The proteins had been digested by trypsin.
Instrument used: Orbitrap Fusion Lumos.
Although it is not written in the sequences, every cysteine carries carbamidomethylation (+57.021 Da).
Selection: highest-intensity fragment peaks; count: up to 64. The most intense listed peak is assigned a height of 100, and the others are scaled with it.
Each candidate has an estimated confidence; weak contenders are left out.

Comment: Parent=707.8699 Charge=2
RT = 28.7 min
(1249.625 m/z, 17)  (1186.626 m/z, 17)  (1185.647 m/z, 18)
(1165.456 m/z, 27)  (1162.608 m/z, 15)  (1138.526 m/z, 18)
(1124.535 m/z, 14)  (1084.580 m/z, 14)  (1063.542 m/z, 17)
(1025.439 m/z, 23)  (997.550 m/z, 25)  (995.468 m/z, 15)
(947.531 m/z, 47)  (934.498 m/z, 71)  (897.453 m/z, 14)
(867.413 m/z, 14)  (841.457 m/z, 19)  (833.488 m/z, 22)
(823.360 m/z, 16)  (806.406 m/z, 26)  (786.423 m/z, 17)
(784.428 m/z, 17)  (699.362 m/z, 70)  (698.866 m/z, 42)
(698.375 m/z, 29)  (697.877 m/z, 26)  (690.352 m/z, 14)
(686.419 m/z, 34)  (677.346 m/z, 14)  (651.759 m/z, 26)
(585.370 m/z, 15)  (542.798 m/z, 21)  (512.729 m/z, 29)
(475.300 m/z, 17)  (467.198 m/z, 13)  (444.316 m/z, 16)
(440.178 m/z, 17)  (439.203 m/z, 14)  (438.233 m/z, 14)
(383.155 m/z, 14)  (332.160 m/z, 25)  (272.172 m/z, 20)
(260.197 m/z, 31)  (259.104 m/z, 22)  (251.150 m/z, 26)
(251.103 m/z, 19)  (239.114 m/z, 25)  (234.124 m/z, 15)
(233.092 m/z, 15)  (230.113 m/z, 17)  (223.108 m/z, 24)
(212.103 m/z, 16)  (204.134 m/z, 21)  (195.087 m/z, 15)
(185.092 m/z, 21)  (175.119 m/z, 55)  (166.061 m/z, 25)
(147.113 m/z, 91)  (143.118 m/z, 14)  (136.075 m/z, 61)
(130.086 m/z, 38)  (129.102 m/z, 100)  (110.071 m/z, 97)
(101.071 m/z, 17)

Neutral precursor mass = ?
Computed: 1413.725 Da. Method: (m/z − 1.00728) × 2.

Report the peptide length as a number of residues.
It contains 13 residues.

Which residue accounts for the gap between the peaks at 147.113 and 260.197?
With a residue mass of 113.084, leucine or isoleucine (L/I) matches the gap of 113.084.

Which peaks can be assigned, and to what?
ion	m/z
y(1)-H2O	129.10
imm. H	110.07
y(1)	147.11
prec-NH3++	699.36
prec-H2O++	698.87
y(1)-NH3	130.09
y(2)	260.20
b(10)-H2O++	512.73
y(9)	997.55
b(10)-NH3	1025.44
y(7)	841.46
b(11)-NH3	1138.53
a(1)	101.07
b(2)	230.11
y(4)	444.32
b(2)-H2O	212.10
b(8)-NH3	823.36

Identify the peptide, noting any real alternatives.
1) QTSTGVEHMALIK (prob. 0.95)

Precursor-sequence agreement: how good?
Referenced to the computed m/z of 707.8716, the error is -2.4 ppm.

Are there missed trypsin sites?
No missed cleavages.

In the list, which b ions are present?
b2.